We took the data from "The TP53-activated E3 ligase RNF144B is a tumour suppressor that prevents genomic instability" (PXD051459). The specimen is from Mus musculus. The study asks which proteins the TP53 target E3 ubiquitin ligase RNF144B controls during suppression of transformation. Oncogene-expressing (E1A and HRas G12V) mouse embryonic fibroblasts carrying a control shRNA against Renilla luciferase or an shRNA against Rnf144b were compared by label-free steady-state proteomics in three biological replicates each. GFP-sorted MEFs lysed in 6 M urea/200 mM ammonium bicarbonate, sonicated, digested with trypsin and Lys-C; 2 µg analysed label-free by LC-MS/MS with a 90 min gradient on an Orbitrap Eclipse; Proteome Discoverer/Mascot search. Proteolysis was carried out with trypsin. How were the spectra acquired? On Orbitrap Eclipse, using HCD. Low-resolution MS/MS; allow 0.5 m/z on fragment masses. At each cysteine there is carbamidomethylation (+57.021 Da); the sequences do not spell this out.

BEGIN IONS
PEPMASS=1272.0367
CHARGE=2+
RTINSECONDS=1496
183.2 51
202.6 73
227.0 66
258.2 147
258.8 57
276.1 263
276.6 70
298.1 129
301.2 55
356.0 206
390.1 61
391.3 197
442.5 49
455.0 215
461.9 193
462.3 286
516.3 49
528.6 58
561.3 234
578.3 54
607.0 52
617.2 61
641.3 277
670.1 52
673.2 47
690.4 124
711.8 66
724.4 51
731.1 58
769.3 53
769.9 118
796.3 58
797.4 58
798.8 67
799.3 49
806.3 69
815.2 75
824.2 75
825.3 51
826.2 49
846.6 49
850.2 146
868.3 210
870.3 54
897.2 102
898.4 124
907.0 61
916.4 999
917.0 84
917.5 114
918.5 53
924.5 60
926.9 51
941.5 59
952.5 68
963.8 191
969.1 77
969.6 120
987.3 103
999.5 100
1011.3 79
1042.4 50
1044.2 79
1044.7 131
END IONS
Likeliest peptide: EADTEANHTESGQEGAPEEVADEK
Confidence: firm
Theoretical neutral mass: 2542.0579 Da
Share of listed intensity explained: 52%
Bonds covered: 12 of 23
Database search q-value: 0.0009
Protein match: Condensin complex subunit 2 (Ncaph, Q8C156)
Interpreted peaks: y2 at 276.1; y3 at 391.3; y4 at 462.3; y5 at 561.3; y6 at 690.4; y8 at 916.4; y9 at 987.3; y10 at 1044.7; y17++ at 907.0; y18++ at 963.8; y19++ at 999.5; b6 at 617.2; b8 at 868.3; y2-H2O at 258.2; y6-NH3 at 673.2; b2-H2O at 183.2; b3-H2O at 298.1; b8-H2O at 850.2; b9-NH3 at 952.5; a9 at 941.5; b9 or y9-H2O at 969.6